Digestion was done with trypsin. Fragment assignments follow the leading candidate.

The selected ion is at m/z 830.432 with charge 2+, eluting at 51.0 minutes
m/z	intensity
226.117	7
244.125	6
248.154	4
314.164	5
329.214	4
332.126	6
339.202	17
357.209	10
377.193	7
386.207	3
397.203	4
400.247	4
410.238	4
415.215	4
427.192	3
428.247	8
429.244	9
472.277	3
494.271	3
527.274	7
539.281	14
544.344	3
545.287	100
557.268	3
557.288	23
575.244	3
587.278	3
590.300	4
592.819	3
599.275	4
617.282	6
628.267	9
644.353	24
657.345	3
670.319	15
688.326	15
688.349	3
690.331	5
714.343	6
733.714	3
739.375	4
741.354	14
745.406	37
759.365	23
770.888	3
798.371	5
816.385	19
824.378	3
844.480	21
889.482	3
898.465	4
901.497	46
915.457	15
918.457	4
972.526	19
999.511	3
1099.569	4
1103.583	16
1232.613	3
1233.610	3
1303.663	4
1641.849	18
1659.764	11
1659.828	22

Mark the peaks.
226.117 = b3-H2O; 244.125 = b3; 248.154 = y2; 329.214 = a4; 332.126 = int. AEM; 339.202 = b4-H2O; 357.209 = b4; 377.193 = y3; 397.203 = int. VPAE; 410.238 = b5-H2O; 415.215 = int. TIAE; 428.247 = b5; 527.274 = y5-H2O; 539.281 = b6-H2O; 545.287 = y5; 557.288 = b6; 644.353 = y6; 670.319 = b7-H2O; 688.326 = b7; 741.354 = b8-H2O; 745.406 = y7; 759.365 = b8; 798.371 = b9-H2O; 816.385 = b9; 844.480 = y8; 901.497 = y9; 915.457 = b10; 972.526 = y10; 1103.583 = y11; 1232.613 = y12; 1233.610 = y12 M+1; 1303.663 = y13

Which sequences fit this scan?
#1 AATIAEMAGVTVPAETK (prob. 0.99)

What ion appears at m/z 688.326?
Peak m/z 688.326 -> b7: the first 7 residues (AATIAEM), charge 1+.

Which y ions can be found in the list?
y2, y3, y5, y6, y7, y8, y9, y10, y11, y12 and y13.

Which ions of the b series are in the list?
b3, b4, b5, b6, b7, b8, b9 and b10.